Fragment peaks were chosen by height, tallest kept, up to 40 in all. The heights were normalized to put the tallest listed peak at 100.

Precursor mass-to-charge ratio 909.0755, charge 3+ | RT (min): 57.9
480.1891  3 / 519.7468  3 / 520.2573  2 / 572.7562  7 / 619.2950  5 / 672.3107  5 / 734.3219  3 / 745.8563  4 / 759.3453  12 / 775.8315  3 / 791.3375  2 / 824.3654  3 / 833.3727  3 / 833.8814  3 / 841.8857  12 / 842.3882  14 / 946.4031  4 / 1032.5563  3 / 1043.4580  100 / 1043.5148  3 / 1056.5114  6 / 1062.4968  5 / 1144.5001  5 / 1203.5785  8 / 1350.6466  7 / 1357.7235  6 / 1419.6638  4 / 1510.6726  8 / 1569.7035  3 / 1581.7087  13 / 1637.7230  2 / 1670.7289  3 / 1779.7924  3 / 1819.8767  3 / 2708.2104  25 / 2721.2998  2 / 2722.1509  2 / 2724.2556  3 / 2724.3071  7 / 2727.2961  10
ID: SGHYNLSPSIFFC(+57.02)ATPPDDGNLC(+57.02)R (prob. 0.90)
Calculated monoisotopic mass: 2724.2061 Da | Matched intensity: 69% | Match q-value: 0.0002 | Measured neutral mass: 2724.205 Da | Stretches of unproven order: S1-L6, P8-I10, P17-D18, G20-R24
Explained peaks:
| m/z | ion |
|---|---|
| 619.2950 | y5 |
| 734.3219 | y6 |
| 946.4031 | y8 |
| 1043.4580 | y9 |
| 1144.5001 | y10 |
| 572.7562 | y10^2+ |
| 672.3107 | b6 |
| 759.3453 | b7 |
| 1056.5114 | b10 |
| 1203.5785 | b11 |
| 1350.6466 | b12 |
| 1510.6726 | b13 |
| 1581.7087 | b14 |
| 841.8857 | b15^2+ |
| 519.7468 | b10-H2O^2+ |
| 833.3727 | b15-NH3^2+ |
| 480.1891 | FC(+57.02)AT internal |
| 833.8814 | b15-NH3^2+ iso1 |
| 842.3882 | b15^2+ iso1 |

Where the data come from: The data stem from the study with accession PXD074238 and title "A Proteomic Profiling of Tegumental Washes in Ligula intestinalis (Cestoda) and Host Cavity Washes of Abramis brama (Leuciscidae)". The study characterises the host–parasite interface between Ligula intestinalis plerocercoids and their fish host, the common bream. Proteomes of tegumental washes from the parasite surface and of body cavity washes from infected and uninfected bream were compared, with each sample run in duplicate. Sample details: extract: PBS wash with protease inhibitors. The digesting enzyme was trypsin. Acquired on timsTOF Pro.